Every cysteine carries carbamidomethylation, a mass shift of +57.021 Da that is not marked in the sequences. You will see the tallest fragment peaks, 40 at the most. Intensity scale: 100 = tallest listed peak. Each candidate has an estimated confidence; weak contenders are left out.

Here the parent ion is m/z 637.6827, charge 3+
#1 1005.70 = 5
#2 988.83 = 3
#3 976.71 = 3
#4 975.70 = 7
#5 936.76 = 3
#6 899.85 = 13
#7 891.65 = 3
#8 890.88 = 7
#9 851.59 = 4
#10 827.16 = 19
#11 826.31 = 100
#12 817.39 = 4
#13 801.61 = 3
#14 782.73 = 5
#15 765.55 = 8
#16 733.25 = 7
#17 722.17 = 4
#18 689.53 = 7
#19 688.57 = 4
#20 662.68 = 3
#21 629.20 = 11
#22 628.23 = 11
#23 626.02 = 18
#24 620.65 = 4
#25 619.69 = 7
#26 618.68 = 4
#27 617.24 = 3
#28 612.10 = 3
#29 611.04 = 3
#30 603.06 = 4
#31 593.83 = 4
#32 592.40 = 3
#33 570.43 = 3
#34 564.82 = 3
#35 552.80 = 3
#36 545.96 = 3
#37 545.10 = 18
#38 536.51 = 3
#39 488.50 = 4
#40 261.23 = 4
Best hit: IFSVTM(ox)LKPLPGTEFSK
Probability: 98%
Error: +2.1 ppm | Intensity explained: 52% | Taxon: Selaginella moellendorffii | Measured neutral mass: 1910.026 Da | Order taken from the database: T5-K8, P9-L10, P11-K17
Matched peaks:
765.55 y_7
975.70 y_9
488.50 y_9 2+
733.25 y_13 2+
782.73 y_14 2+
826.31 y_15 2+
899.85 y_16 2+
261.23 b_2
936.76 b_8
545.10 y_15-H2O 3+
976.71 y_9 iso1

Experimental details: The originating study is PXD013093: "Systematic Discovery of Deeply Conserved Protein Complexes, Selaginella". Derived from Selaginella moellendorffii. Sample conditions: run type: fraction series; material: green tissue; extract: native protein extract, size exclusion chromatography; fraction: SEC fraction 30. The peptides come from proteins digested with trypsin. Source instrument: Orbitrap Fusion Lumos. Fragment m/z values are accurate only to about 0.5.